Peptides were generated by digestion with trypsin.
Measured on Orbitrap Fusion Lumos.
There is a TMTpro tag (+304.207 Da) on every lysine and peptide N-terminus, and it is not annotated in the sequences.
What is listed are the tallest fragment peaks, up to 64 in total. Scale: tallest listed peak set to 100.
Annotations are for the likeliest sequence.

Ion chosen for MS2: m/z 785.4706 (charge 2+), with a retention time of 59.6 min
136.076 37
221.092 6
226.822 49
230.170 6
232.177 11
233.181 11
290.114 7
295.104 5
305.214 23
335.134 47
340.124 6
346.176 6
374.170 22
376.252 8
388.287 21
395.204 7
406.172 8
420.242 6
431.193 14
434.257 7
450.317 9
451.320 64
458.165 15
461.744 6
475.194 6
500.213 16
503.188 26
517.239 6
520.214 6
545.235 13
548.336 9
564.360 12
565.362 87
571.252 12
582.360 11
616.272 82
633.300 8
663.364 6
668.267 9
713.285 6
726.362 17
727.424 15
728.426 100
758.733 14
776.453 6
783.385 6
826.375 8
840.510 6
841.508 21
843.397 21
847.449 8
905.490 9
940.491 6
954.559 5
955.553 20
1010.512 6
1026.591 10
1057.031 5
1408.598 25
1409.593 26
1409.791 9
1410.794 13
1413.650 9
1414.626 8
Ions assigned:
451.320 → y1+ +K
376.252 → b1+ +A
663.364 → b4+ +SAQ(+0.98)
776.453 → b5+ +L
905.490 → b6+ +E
305.214 → tag ion
Top candidate: ASAQ(+0.98)LETIK
Certainty: tentative, 60%
Precursor neutral mass: 1568.927 Da